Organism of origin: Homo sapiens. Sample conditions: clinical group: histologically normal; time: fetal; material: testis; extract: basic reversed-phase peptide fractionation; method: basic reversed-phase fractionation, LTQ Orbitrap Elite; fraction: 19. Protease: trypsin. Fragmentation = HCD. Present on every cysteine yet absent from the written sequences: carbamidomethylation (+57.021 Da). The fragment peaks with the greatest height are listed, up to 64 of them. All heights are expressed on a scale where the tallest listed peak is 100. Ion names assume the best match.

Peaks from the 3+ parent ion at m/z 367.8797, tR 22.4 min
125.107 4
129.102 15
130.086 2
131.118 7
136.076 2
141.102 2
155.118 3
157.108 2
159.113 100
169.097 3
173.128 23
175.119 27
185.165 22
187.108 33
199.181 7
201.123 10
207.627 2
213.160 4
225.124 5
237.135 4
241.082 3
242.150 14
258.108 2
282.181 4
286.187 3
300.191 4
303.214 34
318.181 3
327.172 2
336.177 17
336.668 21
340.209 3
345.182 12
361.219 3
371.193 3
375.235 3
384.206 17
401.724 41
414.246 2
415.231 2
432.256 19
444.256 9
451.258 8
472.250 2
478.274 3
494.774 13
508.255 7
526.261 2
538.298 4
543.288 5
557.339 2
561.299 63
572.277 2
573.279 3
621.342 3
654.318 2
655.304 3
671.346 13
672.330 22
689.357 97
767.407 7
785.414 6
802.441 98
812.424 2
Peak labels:
y1-H2O	157.108
int. SV-CO	159.113
int. SV-H2O	169.097
a2	173.128
y1	175.119
int. VL-CO	185.165
int. SV	187.108
b2	201.123
y3-H2O^2	207.627
int. VL	213.160
int. LQ	242.150
int. QE	258.108
b3-H2O	282.181
y2-NH3	286.187
b3	300.191
y2	303.214
y5-H2O^2	336.177
y5-NH3^2	336.668
y5^2	345.182
int. LQE	371.193
y6^2	401.724
y3-H2O	414.246
y3-NH3	415.231
y3	432.256
y7^2	451.258
y8^2	494.774
y4-H2O	543.288
y4	561.299
y5-H2O	671.346
y5-NH3	672.330
y5	689.357
y6-NH3	785.414
y6	802.441
Likeliest peptide: LSVLQEEKR
Assignment confidence: moderate
Alternative assignments: ISVLQEEKR, very weak
Precursor neutral mass: 1100.617 Da